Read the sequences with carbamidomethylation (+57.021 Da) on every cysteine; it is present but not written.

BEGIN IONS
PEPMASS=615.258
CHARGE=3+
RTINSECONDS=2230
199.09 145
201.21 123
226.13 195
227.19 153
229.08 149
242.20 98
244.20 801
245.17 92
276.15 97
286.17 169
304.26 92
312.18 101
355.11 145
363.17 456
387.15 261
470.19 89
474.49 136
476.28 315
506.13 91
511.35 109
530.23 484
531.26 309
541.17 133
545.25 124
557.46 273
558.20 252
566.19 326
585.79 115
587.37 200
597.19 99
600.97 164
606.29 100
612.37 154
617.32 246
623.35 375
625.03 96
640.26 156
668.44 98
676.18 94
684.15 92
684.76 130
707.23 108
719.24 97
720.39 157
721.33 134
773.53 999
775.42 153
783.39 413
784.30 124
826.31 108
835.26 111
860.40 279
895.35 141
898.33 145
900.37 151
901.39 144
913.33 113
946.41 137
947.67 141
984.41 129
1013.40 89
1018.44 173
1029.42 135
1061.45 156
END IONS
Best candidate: LKDEDDDDDCFISEK, secure, 99%
Modifications: only the fixed ones | Chemical formula: C75H114N18O34S | Theoretical neutral mass: 1842.7466 Da | From protein: Structural maintenance of chromosomes flexible hinge domain-containing protein 1 (Smchd1, Q6P5D8) | Protein's organism: Mus musculus | Measured neutral mass: 1842.752 Da | Residues whose order the peaks leave open: L1-K2, D3-D7, E14-K15
Ions assigned: y3 (363.17); y6 (783.39); y5 (623.35); y4 (476.28); b9 (1061.45); y7 (898.33); b8 (946.41); b11++ (684.76); y6 13C (784.30); y5++ (312.18); y5-NH3 (606.29); b2 (242.20); y2 (276.15); y8 (1013.40)

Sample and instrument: Sample organism: Mus musculus. Sample conditions: material: oncogene-expressing (E1A, HRas G12V) mouse embryonic fibroblasts; genotype: Rnf144b knockdown (shRNA); medium: DMEM with 10% FBS. The protease here was trypsin. The measurements used Orbitrap Eclipse as the mass spectrometer and HCD for fragmentation. The fragment scans are low resolution (about ±0.5 m/z).